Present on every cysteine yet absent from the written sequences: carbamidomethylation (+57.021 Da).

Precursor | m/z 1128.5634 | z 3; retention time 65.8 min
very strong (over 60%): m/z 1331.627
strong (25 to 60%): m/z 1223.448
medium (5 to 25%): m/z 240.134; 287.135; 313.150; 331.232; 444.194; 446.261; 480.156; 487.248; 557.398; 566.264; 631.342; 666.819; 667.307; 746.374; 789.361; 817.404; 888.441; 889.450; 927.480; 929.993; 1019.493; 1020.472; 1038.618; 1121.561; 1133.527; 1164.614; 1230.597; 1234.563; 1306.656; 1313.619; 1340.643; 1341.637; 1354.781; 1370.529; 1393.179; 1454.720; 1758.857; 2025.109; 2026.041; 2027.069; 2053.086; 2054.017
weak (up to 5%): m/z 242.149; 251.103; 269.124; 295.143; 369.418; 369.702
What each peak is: 1331.627 [y13], 631.342 [y6], 817.404 [y8], 888.441 [y9], 313.150 [int. PTN], 746.374 [y7], 331.232 [y3], 1164.614 [b10], 1313.619 [y13-H2O], 446.261 [y4], 1234.563 [y12], 444.194 [int. PTNM], 1133.527 [y11], 1019.493 [y10], 287.135 [int. GTQ], 240.134 [b3-H2O], 487.248 [b5], 295.143 [int. FF], 242.149 [int. QL], 251.103 [int. YS], 269.124 [int. GTQ-H2O]
Sequence: SIGTQLFFNRPNIYSSNLPTNMAADNADLAK
Probability: 90%
Molecular formula: C148H231N41O48S | Precursor error: +2.0 ppm | Intensity explained: 49% | Bonds covered: 12 of 30 | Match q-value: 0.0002 | Observed mass: 3382.668 Da

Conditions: Digestion was done with trypsin. Fragmentation = HCD.